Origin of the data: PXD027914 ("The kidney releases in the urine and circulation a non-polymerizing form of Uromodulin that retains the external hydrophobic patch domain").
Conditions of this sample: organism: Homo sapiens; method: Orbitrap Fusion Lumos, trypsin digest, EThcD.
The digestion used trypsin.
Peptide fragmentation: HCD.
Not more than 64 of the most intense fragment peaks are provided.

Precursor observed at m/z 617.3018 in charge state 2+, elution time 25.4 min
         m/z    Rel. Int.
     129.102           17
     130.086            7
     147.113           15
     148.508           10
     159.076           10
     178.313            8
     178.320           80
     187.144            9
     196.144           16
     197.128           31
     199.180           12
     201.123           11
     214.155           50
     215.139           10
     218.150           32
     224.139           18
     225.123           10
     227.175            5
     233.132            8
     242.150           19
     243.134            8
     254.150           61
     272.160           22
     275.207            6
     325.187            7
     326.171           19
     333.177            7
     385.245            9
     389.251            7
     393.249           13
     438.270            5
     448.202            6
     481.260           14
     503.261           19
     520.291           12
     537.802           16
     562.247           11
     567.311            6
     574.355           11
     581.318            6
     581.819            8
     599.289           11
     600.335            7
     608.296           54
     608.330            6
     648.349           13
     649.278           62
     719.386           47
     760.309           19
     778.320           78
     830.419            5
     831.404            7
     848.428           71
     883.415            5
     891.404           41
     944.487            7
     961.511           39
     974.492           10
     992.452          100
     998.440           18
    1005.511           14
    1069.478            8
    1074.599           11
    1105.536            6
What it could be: {"QLTLESNDDAK": "very high, 99%"}
Modifications: none
Calculated mass: 1232.5885 Da
Precursor error: +0.5 ppm
Bonds covered: 10 of 10
Order not fixed by the main ion series: none
Annotation: y1 (147.113) | y2 (218.150) | y3 (333.177) | y4 (448.202) | y5 (562.247) | y6 (649.278) | y7 (778.320) | y8 (891.404) | y9 (992.452) | y10 (1105.536) | b2 (242.150) | y1-H2O (129.102) | y1-NH3 (130.086) | y2-NH3 (201.123) | y7-H2O (760.309) | b2-H2O (224.139) | b2-NH3 (225.123) | b3-H2O (325.187) | b3-NH3 (326.171) | b4-H2O (438.270) | b5-H2O (567.311) | b8-H2O (883.415) | b9-H2O (998.440) | b10-H2O (1069.478) | a2 (214.155) | prec-H2O^2+ (608.296) | int. LT-CO (187.144) | int. LT-H2O (197.128) | int. LT (215.139) | int. LE (243.134)